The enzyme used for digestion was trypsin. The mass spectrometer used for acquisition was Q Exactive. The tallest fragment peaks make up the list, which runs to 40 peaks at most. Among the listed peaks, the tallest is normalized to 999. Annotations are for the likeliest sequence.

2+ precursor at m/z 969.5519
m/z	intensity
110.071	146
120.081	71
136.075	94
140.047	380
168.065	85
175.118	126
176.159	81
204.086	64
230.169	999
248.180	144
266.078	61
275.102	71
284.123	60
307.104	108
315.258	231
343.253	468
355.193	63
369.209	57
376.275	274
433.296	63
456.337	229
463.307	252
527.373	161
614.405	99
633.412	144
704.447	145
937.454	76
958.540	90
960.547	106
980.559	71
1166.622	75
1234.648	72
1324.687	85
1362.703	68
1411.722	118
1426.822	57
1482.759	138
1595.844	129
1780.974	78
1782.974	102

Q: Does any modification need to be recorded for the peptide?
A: Yes, it carries a TMT 6/10/11-plex tag on the N-terminus and a TMT 6/10/11-plex tag on K15.

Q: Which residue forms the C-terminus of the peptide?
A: Lysine, symbol K.

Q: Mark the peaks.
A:
376.275,y1+
463.307,y2+
633.412,y4+
704.447,y5+
980.559,y7+
1166.622,y9+
1324.687,y11+
1411.722,y12+
1482.759,y13+
1595.844,y14+
343.253,b1+
456.337,b2+
527.373,b3+
614.405,b4+
958.540,b8+
1234.648,b10+
1362.703,b12+
315.258,a1+
960.547,precursor-H2O++
120.081,imm. F
230.169,intact tag

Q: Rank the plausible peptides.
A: {"[+229.1629]-IIASGTGEFEAGISK[+229.1629]": 0.99}

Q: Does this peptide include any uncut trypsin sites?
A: There are none.

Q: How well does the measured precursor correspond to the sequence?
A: We calculate m/z 969.5510, so the error is +0.9 ppm.